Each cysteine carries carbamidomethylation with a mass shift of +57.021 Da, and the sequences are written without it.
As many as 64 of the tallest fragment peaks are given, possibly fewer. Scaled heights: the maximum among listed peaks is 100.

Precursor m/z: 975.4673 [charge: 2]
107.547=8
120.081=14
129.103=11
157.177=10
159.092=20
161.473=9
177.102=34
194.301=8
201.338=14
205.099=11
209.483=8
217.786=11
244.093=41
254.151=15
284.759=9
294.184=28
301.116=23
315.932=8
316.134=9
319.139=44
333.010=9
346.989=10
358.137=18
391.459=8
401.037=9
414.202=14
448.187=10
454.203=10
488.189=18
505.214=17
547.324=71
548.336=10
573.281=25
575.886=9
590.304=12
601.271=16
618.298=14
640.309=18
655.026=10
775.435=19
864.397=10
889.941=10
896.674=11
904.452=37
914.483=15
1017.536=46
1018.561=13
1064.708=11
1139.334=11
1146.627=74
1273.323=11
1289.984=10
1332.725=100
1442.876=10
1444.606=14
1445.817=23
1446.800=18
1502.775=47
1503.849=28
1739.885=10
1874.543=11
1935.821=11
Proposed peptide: GFNEGLWEIENNPGVKF [almost certain]
Mods: none
Monoisotopic mass: 1948.9319 Da
Intensity explained: 42%
Backbone bonds with an ion: 9 of 16
Protein match: Hepatoma-derived growth factor-related protein 3 (HDGFL3, Q9Y3E1)
Residues: 80-96
Organism: Homo sapiens
Residues whose order the peaks leave open: G1-F2, W7-E8, E10-N12, P13-V15, K16-F17
Identified fragments: 294.184 y_2+; 547.324 y_5+; 904.452 y_8+; 1017.536 y_9+; 1502.775 y_13+; 205.099 b_2+; 319.139 b_3+; 448.187 b_4+; 505.214 b_5+; 618.298 b_6+; 488.189 b_5-NH3+; 601.271 b_6-NH3+; 177.102 a_2+; 254.151 internal PGV; 301.116 internal NEG; 358.137 internal ENN; 414.202 internal NEGL; 120.081 immonium F; 159.092 immonium W

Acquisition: Material from Homo sapiens was analysed. Method used for fragmentation: HCD.